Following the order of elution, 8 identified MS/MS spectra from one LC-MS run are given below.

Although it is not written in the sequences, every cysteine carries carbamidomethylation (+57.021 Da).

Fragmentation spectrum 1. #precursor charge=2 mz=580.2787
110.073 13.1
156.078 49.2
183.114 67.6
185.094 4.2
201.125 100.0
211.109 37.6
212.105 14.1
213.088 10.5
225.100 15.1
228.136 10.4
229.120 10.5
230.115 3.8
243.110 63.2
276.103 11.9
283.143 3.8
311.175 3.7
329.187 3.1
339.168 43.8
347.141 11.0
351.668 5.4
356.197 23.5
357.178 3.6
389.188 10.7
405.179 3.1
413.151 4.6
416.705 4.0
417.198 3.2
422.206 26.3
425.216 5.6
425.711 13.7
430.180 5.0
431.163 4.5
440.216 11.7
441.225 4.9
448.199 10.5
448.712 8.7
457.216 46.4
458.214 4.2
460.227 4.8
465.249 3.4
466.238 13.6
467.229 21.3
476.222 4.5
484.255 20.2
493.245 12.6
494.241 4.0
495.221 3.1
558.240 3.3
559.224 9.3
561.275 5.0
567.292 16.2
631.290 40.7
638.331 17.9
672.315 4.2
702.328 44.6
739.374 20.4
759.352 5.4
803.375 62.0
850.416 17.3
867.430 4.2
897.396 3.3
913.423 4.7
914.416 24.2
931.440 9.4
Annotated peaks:
| m/z | ion |
|---|---|
| 156.078 | y1 +H |
| 243.110 | y2 +S |
| 356.197 | y3 +I |
| 484.255 | y4 +Q |
| 631.290 | y5 +M(+15.99) |
| 702.328 | y6 +A |
| 351.668 | y6++ |
| 803.375 | y7 +T |
| 931.440 | y8 +Q |
| 229.120 | b2 +EV |
| 357.178 | b3 +Q |
| 225.100 | y2-H2O |
| 467.229 | y4-NH3 |
| 567.292 | y5-CH4SO |
| 638.331 | y6-CH4SO |
| 739.374 | y7-CH4SO |
| 913.423 | y8-H2O |
| 914.416 | y8-NH3 |
| 457.216 | y8-H2O++ |
| 211.109 | b2-H2O |
| 339.168 | b3-H2O |
| 440.216 | b4-H2O |
| 201.125 | a2 |
| 329.187 | a3 |
| 212.105 | internal QT-H2O |
| 228.136 | internal VQ |
| 230.115 | internal QT |
| 276.103 | internal M(+15.99)Q |
| 347.141 | internal AM(+15.99)Q |
| 389.188 | internal M(+15.99)QI |
| 460.227 | internal AM(+15.99)QI |
| 476.222 | internal M(+15.99)QIS |
| 110.073 | Imm-H |
Peptide call: EVQTAM(+15.99)QISH, 99%
Precursor mass error: +7.7 ppm; Protein: PPP2R1A-PPP2R2A-interacting phosphatase regulator 1 (PABIR1, Q96E09); Residues: 106-115

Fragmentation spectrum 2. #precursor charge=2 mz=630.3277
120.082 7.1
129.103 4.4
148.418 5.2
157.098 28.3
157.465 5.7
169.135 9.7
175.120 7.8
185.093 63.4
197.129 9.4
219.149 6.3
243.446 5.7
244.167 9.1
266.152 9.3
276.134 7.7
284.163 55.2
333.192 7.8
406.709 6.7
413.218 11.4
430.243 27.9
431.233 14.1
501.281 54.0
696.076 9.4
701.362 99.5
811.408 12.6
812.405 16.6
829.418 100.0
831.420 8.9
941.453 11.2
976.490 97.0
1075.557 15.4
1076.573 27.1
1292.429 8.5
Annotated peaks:
| m/z | ion |
|---|---|
| 175.120 | y1 +R |
| 333.192 | y3 +SA |
| 430.243 | y4 +P |
| 501.281 | y5 +A |
| 701.362 | y7 +AE |
| 829.418 | y8 +Q |
| 976.490 | y9 +F |
| 1075.557 | y10 +V |
| 185.093 | b2 +SP |
| 284.163 | b3 +V |
| 431.233 | b4 +F |
| 811.408 | y8-H2O |
| 266.152 | b3-H2O |
| 413.218 | b4-H2O |
| 812.405 | b8-H2O |
| 157.098 | a2 |
| 169.135 | internal PV-CO |
| 197.129 | internal PV |
| 276.134 | internal FQ |
| 120.082 | Imm-F |
Peptide call: SPVFQAEAPSAR, 99%
Precursor mass error: +8.1 ppm; Protein: PPP2R1A-PPP2R2A-interacting phosphatase regulator 1 (PABIR1, Q96E09); Residues: 48-59

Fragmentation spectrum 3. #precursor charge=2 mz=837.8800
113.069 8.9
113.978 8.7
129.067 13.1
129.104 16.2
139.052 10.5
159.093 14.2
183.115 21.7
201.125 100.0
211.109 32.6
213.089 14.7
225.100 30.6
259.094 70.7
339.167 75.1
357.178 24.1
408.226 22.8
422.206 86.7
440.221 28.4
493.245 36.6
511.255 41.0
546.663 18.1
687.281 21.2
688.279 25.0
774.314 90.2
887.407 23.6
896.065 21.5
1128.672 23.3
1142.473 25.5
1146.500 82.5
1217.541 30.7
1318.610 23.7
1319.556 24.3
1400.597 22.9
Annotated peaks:
| m/z | ion |
|---|---|
| 687.281 | y5 |
| 774.314 | y6 +S |
| 887.407 | y7 +I |
| 1146.500 | y9 +MQ |
| 1217.541 | y10 +A |
| 357.178 | b3 +EVQ |
| 259.094 | y2-H2O |
| 211.109 | b2-H2O |
| 339.167 | b3-H2O |
| 440.221 | b4-H2O |
| 511.255 | b5-H2O |
| 201.125 | a2 |
| 225.100 | internal SH |
| 159.093 | Imm-W |
Peptide call: EVQTAMQISHSWEE, 90%
Precursor mass error: +5.9 ppm; Protein: PPP2R1A-PPP2R2A-interacting phosphatase regulator 1 (PABIR1, Q96E09); Residues: 106-119

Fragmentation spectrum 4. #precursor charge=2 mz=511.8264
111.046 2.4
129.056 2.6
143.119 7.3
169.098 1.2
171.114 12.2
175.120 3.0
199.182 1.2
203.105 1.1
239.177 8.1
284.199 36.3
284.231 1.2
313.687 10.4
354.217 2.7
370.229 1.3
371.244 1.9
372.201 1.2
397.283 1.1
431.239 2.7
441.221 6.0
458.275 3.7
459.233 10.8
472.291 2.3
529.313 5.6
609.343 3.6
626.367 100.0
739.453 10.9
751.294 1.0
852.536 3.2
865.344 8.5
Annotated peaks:
| m/z | ion |
|---|---|
| 175.120 | y1 +R |
| 371.244 | y3 +PV |
| 458.275 | y4 +S |
| 529.313 | y5 +A |
| 626.367 | y6 +P |
| 313.687 | y6++ |
| 739.453 | y7 +L |
| 370.229 | y7++ |
| 852.536 | y8 +L |
| 171.114 | b2 +GL |
| 284.199 | b3 +L |
| 397.283 | b4 +L |
| 354.217 | y3-NH3 |
| 609.343 | y6-NH3 |
| 143.119 | a2 |
| 169.098 | internal PA |
Peptide call: GLLLPASPVR, 99%
Precursor mass error: +9.6 ppm; Protein: PPP2R1A-PPP2R2A-interacting phosphatase regulator 1 (PABIR1, Q96E09); Residues: 70-79

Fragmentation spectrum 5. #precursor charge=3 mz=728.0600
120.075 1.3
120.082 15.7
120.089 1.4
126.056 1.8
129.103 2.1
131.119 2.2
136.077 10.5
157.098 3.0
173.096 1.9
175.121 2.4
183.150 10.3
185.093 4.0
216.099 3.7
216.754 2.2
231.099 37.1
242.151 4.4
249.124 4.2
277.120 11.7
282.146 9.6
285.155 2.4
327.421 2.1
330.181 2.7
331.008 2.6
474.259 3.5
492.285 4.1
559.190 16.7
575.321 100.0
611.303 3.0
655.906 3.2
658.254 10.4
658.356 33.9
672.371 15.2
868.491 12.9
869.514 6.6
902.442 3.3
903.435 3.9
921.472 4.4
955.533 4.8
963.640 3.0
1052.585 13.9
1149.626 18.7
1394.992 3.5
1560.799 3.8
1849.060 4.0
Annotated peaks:
| m/z | ion |
|---|---|
| 175.121 | y1 +R |
| 474.259 | y4 +PTT |
| 658.356 | y6 +PS |
| 868.491 | y8 +PI |
| 955.533 | y9 +S |
| 1052.585 | y10 +P |
| 1149.626 | y11 +P |
| 242.151 | b2 +LQ |
| 575.321 | b5 +SFV |
| 902.442 | b9-H2O |
| 903.435 | b9-NH3 |
| 157.098 | internal PS-CO |
| 185.093 | internal PS |
| 216.099 | internal QS |
| 282.146 | internal PPS |
| 285.155 | internal NGL |
| 492.285 | internal PPSPI |
| 120.082 | Imm-F |
Peptide call: LQSFVSSNGLPPSPIPSPTTR, 90%
Precursor mass error: +7.0 ppm; Protein: PPP2R1A-PPP2R2A-interacting phosphatase regulator 1 (PABIR1, Q96E09); Residues: 161-181

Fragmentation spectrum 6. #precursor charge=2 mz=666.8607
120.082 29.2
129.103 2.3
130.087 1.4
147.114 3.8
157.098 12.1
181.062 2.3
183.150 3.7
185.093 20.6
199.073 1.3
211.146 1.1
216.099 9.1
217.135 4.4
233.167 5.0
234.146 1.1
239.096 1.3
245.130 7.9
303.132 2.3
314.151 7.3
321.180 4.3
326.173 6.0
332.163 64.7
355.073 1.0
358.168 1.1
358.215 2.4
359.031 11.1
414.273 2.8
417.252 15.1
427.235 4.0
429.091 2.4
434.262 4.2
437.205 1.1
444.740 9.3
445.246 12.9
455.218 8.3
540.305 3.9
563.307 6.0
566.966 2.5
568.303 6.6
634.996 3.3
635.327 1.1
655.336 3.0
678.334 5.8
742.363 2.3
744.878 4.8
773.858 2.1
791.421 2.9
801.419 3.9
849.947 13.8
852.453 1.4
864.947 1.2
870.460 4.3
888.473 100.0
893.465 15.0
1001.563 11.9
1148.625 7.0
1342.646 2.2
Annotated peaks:
| m/z | ion |
|---|---|
| 147.114 | y1 +K |
| 234.146 | y2 +S |
| 321.180 | y3 +S |
| 434.262 | y4 +L |
| 563.307 | y5 +E |
| 678.334 | y6 +D |
| 791.421 | y7 +L |
| 888.473 | y8 +P |
| 444.740 | y8++ |
| 1001.563 | y9 +I |
| 1148.625 | y10 +F |
| 185.093 | b2 +SP |
| 332.163 | b3 +F |
| 445.246 | b4 +I |
| 129.103 | y1-H2O |
| 130.087 | y1-NH3 |
| 870.460 | y8-H2O |
| 314.151 | b3-H2O |
| 427.235 | b4-H2O |
| 157.098 | a2 |
| 417.252 | a4 |
| 183.150 | internal IP-CO |
| 211.146 | internal IP |
| 217.135 | internal PF-CO |
| 245.130 | internal PF |
| 326.173 | internal PLD |
| 358.215 | internal PFI |
| 455.218 | internal PLDE |
| 568.303 | internal PLDEL |
| 655.336 | internal PLDELS |
| 120.082 | Imm-F |
Peptide call: SPFIPLDELSSK, 99%
Precursor mass error: +7.2 ppm; Protein: PPP2R1A-PPP2R2A-interacting phosphatase regulator 1 (PABIR1, Q96E09); Residues: 276-287

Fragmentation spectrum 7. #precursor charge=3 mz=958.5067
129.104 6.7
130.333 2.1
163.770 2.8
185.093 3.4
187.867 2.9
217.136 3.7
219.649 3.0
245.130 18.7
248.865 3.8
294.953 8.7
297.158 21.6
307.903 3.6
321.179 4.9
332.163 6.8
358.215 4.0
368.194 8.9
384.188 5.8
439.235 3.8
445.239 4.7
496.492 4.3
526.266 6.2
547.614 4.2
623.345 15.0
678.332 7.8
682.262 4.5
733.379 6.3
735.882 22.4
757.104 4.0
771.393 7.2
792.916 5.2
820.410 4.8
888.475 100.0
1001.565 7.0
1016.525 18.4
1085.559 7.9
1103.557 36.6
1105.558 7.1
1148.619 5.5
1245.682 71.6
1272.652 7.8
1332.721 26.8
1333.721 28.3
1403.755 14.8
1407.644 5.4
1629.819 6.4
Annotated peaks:
| m/z | ion |
|---|---|
| 321.179 | y3 +SSK |
| 678.332 | y6 +DEL |
| 888.475 | y8 +PL |
| 1001.565 | y9 +I |
| 1148.619 | y10 +F |
| 1245.682 | y11 +P |
| 623.345 | y11++ |
| 1332.721 | y12 +S |
| 1403.755 | y13 +A |
| 733.379 | b7 |
| 820.410 | b8 +S |
| 1016.525 | b10 +PV |
| 1103.557 | b11 +S |
| 735.882 | b15++ |
| 771.393 | b16++ +A |
| 129.104 | y1-H2O |
| 792.916 | y15-H2O++ |
| 1085.559 | b11-H2O |
| 185.093 | internal SP |
| 217.136 | internal PF-CO |
| 245.130 | internal PF |
| 297.158 | internal PAQ |
| 332.163 | internal SPF |
| 358.215 | internal PFI |
| 368.194 | internal PAQA |
| 384.188 | internal SPAQ |
| 439.235 | internal PAQAA |
| 526.266 | internal PAQAAS |
| 1333.721 | y12 isotope |
Peptide call: KVSTTTDSPVSPAQAASPFIPLDELSSK, 90%
Precursor mass error: +9.6 ppm; Protein: PPP2R1A-PPP2R2A-interacting phosphatase regulator 1 (PABIR1, Q96E09); Residues: 260-287

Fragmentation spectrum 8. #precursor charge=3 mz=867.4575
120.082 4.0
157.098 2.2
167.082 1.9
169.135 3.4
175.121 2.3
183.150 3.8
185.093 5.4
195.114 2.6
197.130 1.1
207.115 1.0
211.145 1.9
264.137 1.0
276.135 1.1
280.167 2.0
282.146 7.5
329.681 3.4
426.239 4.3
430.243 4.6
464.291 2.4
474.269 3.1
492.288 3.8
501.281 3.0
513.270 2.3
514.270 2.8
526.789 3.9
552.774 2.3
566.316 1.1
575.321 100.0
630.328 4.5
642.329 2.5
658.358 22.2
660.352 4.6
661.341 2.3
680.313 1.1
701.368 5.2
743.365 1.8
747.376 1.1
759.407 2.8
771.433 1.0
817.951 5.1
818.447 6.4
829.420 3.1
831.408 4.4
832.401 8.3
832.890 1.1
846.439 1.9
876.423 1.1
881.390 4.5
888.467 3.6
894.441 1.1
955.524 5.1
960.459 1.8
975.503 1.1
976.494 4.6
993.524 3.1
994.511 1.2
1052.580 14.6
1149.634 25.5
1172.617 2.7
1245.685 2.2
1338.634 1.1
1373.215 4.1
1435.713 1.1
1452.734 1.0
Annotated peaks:
| m/z | ion |
|---|---|
| 175.121 | y1 +R |
| 474.269 | y4 +PTT |
| 658.358 | y6 +PS |
| 329.681 | y6++ |
| 771.433 | y7 +I |
| 955.524 | y9 +SP |
| 1052.580 | y10 +P |
| 526.789 | y10++ |
| 1149.634 | y11 +P |
| 575.321 | y11++ |
| 747.376 | b7 |
| 894.441 | b8 +F |
| 993.524 | b9 +V |
| 1338.634 | b13 |
| 426.239 | y8-NH3++ |
| 566.316 | y11-H2O++ |
| 1245.685 | y12-NH3 |
| 514.270 | b5-H2O |
| 642.329 | b6-H2O |
| 876.423 | b8-H2O |
| 975.503 | b9-H2O |
| 976.494 | b9-NH3 |
| 207.115 | a2 |
| 157.098 | internal SP-CO |
| 167.082 | internal SP-H2O |
| 183.150 | internal LP-CO |
| 185.093 | internal SP |
| 195.114 | internal PP |
| 211.145 | internal LP |
| 264.137 | internal PPS-H2O |
| 282.146 | internal PPS |
| 492.288 | internal PPSPI |
| 513.270 | internal PSLQS |
| 120.082 | Imm-F |
Peptide call: FSPSLQSFVSSNGLPPSPIPSPTTR, 90%
Precursor mass error: +8.6 ppm; Protein: PPP2R1A-PPP2R2A-interacting phosphatase regulator 1 (PABIR1, Q96E09); Residues: 157-181

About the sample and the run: Organism: Homo sapiens. Fragmentation: HCD.